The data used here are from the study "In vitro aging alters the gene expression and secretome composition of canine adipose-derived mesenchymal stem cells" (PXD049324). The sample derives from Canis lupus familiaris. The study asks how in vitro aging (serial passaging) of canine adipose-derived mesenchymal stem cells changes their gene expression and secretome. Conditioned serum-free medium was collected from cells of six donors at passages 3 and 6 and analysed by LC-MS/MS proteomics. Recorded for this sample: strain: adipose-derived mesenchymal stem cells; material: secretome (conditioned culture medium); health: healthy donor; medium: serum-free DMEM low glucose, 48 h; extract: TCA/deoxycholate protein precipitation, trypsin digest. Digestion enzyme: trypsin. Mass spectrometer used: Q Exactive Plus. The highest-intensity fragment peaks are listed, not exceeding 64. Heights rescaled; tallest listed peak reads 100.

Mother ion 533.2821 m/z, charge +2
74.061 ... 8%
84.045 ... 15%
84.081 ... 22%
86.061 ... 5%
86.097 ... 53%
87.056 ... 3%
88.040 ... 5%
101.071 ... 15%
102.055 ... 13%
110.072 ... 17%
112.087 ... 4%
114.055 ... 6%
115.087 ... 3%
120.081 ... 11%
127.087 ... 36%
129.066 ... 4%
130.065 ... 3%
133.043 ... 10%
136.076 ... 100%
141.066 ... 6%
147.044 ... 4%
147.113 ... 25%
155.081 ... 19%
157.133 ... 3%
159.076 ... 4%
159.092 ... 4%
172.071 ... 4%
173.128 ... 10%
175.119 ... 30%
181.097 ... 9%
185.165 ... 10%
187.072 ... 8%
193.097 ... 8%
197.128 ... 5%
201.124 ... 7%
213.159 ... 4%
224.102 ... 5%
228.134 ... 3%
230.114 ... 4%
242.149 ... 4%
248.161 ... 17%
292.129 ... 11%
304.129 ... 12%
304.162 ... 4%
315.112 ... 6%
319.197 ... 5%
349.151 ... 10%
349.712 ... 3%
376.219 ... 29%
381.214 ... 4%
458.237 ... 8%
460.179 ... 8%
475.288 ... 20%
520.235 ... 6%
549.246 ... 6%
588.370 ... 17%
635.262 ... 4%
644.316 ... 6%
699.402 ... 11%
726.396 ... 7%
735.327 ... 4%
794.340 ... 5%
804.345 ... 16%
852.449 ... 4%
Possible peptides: {"EGYQLVGATK": "very strong, 99%"}
PTMs: none
Monoisotopic mass: 1064.5502 Da
Explained intensity: 58%
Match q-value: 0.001
Stretches of unproven order: E1-G2, Y3-Q4
Peak labels: 136.076 is imm Y, 86.097 is imm L/I, 376.219 is y4, 147.113 is y1, 84.081 is imm K-NH3, 475.288 is y5, 248.161 is y2, 588.370 is y6, 84.045 is imm E-H2O, 101.071 is imm Q, 102.055 is a1, 292.129 is int YQ, 699.402 is y7-NH3, 349.151 is int GYQ, 185.165 is int LV-CO, 187.072 is b2, 460.179 is b4-H2O, 74.061 is imm T, 319.197 is y3, 242.149 is int QL, 230.114 is int GAT, 213.159 is int LV, 129.066 is int GA, 159.076 is a2, 349.712 is y7-H2O++, 228.134 is int VGA